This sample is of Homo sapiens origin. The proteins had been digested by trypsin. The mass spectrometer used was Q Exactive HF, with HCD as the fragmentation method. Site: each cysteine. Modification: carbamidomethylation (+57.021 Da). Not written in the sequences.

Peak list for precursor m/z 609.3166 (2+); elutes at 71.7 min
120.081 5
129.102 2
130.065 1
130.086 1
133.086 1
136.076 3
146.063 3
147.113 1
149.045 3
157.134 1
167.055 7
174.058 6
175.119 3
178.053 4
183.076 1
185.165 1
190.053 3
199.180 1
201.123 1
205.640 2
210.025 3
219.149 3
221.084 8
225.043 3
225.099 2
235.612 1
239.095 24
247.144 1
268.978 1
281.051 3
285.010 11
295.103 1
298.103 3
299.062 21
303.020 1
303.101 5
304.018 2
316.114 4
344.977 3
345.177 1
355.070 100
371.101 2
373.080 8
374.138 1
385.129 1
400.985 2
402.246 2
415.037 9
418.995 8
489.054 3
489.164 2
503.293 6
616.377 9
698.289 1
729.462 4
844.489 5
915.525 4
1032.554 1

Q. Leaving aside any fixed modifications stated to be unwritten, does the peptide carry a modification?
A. Yes, it carries acetylation on the N-terminus.

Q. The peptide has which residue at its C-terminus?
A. Arginine (R)

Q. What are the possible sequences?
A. {"[+42.0106]-MEADIITNLR": "near certain"}

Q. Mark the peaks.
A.
m/z 146.063: a1
m/z 174.058: b1
m/z 175.119: y1
m/z 303.101: b2
m/z 374.138: b3
m/z 402.246: y3
m/z 489.164: b4
m/z 503.293: y4
m/z 616.377: y5
m/z 729.462: y6
m/z 844.489: y7
m/z 915.525: y8

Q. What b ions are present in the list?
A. b1, b2, b3 and b4.